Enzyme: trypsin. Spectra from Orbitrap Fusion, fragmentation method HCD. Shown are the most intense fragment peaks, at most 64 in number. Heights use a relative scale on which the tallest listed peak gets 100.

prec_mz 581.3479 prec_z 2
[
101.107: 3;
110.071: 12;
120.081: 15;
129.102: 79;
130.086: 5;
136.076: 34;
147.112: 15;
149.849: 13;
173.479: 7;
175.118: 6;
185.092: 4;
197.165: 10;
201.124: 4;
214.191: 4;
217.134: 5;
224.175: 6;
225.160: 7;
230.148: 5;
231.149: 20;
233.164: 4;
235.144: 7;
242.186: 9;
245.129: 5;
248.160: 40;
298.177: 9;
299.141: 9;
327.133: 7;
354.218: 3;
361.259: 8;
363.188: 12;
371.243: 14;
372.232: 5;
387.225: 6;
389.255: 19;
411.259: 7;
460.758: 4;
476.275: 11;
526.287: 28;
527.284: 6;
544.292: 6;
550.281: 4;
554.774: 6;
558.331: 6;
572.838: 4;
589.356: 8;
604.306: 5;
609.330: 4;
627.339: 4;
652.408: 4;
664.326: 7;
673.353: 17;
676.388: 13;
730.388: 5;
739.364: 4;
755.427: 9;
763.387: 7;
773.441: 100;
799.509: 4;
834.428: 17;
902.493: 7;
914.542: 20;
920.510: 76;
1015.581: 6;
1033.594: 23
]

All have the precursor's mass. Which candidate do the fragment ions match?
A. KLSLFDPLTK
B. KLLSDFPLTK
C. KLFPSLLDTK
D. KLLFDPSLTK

Answer: C, KLFPSLLDTK. Ion types: b and y; matched: 8 for A, 8 for B, 16 for C and 8 for D.

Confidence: firm
Peak identities:
ion	m/z
a1	101.107
F immonium	120.081
y1-18	129.102
y1-17	130.086
y1	147.112
int PS	185.092
int SL	201.124
a2	214.191
int FP-28	217.134
b2-18	224.175
b2-17	225.160
y2-18	230.148
b2	242.186
int FP	245.129
y2	248.160
int PSL	298.177
a3	361.259
y3	363.188
b3-18	371.243
b3-17	372.232
y7^2	387.225
b3	389.255
int PSLL	411.259
y8^2	460.758
y4	476.275
int PSLLD	526.287
p-17^2	572.838
y5	589.356
int PSLLDT	627.339
y6	676.388
y7-18	755.427
y7	773.441
b7	799.509
y8-18	902.493
b8	914.542
y8	920.510
b9	1015.581
y9	1033.594